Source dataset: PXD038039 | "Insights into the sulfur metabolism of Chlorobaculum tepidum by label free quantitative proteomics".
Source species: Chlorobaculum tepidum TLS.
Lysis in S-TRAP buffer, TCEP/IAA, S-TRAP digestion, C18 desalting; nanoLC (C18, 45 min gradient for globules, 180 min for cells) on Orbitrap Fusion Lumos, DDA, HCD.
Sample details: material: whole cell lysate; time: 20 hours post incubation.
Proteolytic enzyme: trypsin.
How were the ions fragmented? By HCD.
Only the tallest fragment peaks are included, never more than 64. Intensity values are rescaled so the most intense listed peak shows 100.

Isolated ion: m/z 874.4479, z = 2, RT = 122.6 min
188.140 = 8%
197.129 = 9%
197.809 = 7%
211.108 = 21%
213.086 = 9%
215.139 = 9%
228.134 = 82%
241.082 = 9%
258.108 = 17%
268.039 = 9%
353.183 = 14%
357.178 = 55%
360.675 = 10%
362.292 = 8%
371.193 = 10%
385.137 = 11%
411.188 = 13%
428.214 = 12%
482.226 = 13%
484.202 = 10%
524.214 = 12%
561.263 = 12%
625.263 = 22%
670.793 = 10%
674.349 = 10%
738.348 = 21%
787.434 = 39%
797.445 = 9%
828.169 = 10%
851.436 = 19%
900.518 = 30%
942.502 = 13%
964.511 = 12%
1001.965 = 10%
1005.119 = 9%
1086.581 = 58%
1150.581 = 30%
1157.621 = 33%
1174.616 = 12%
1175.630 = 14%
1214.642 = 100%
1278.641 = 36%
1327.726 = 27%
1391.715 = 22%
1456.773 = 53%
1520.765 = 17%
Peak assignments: b2-NH3 at 211.11; b2 at 228.13; internal AGE at 258.11; internal QEL-H2O at 353.18; b3 at 357.18; internal QEL at 371.19; internal QELG at 428.21; y4 at 524.21; y5-CH4SO at 561.26; y5 at 625.26; y6-CH4SO at 674.35; y6 at 738.35; y7-CH4SO at 787.43; y7 at 851.44; y8-CH4SO at 900.52; y8 at 964.51; y10-CH4SO at 1086.58; y10 at 1150.58; y11-CH4SO at 1157.62; y12-CH4SO at 1214.64; y12 at 1278.64; y13-CH4SO at 1327.73; y13 at 1391.72; y14-CH4SO at 1456.77; y14 at 1520.77
Peptide: VQELGAGEILLTSM[+15.9949]DR
Confidence: 99%
Precursor mass error: -0.5 ppm
Protein: Imidazole glycerol phosphate synthase subunit HisF (hisF, Q8KCB0)
Stretches of unproven order: V1-Q2, G5-A6, G7-E8, S13-R16